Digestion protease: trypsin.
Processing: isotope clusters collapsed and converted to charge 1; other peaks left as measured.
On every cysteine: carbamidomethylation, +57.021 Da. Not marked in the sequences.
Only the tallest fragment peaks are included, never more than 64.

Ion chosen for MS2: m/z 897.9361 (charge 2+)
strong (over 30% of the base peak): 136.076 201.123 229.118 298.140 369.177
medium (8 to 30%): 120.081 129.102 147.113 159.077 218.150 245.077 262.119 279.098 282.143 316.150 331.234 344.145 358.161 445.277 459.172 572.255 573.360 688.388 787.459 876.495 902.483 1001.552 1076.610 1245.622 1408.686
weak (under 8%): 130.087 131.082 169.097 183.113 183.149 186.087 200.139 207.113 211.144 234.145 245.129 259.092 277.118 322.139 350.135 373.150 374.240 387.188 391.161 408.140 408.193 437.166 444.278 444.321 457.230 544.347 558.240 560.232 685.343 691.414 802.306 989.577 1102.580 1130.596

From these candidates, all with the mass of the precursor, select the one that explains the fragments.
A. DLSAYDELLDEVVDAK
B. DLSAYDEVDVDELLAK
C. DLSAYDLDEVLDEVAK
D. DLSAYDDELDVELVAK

The answer is B.

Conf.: 99%
Fragment ions:
| m/z | ion |
|---|---|
| 147.113 | y1 |
| 218.150 | y2 |
| 331.234 | y3 |
| 444.321 | y4 |
| 573.360 | y5 |
| 688.388 | y6 |
| 787.459 | y7 |
| 902.483 | y8 |
| 1001.552 | y9 |
| 1130.596 | y10 |
| 1245.622 | y11 |
| 1408.686 | y12 |
| 229.118 | b2 |
| 316.150 | b3 |
| 387.188 | b4 |
| 129.102 | y1-H2O |
| 130.087 | y1-NH3 |
| 200.139 | y2-H2O |
| 298.140 | b3-H2O |
| 369.177 | b4-H2O |
| 201.123 | a2 |
| 131.082 | int. SA-CO |
| 159.077 | int. SA |
| 245.077 | int. DE |
| 279.098 | int. YD |
| 322.139 | int. SAY |
| 344.145 | int. DEV |
| 350.135 | int. AYD |
| 358.161 | int. DEL |
| 408.140 | int. YDE |
| 437.166 | int. SAYD |
| 457.230 | int. VDEL |
| 459.172 | int. DEVD |
| 136.076 | immonium Y |